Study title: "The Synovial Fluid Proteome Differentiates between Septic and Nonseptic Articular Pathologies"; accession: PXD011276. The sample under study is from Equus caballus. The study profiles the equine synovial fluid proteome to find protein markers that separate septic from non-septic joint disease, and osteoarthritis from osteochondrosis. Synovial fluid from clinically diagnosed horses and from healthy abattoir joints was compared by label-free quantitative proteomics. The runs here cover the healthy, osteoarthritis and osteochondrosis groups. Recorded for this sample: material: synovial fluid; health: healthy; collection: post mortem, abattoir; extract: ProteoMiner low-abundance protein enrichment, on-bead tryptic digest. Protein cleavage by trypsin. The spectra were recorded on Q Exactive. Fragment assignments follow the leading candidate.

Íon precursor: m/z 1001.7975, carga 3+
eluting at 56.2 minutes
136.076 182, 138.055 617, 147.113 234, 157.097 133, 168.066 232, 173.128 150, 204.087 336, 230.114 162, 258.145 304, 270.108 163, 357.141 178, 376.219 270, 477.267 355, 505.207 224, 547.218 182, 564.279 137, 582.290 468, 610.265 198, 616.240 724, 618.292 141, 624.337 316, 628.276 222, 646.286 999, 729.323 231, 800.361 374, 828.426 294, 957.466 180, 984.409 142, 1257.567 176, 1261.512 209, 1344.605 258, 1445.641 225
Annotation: y1 +K at 147.113 | y3 +TQ at 376.219 | y4 +T at 477.267 | y5 +F at 624.337 | y7 +GF at 828.426 | y8 +E at 957.466 | y11 +GNE at 1257.567 | y12 +S at 1344.605 | b6 at 547.218 | b7 +V at 646.286 | b9 +PG at 800.361 | b13 at 1261.512 | b15 +LA at 1445.641 | y2-NH3 at 258.145 | b7-CH4SO at 582.290 | b7-H2O at 628.276 | b11-H2O at 984.409 | a7 at 618.292 | int(TQ) at 230.114 | int(PGD) at 270.108 | int(PGDS) at 357.141 | int(PGDSMQ) at 616.240
Assignment: M[Oxidation]GPSSAVPGDSMQLAITSGNEEGFFTTQK [90%]
Elemental formula: C127H199N33O47S2 | Calculated monoisotopic mass: 3002.3638 Da | Precursor mass error: +2.3 ppm | Backbone bonds with an ion: 13 of 28 | Source protein: Fibulin-1 (FBLN1, A0A5F5PHD4) | Residues: 609-637 | Taxon: Equus caballus | Neutral mass: 3002.371 Da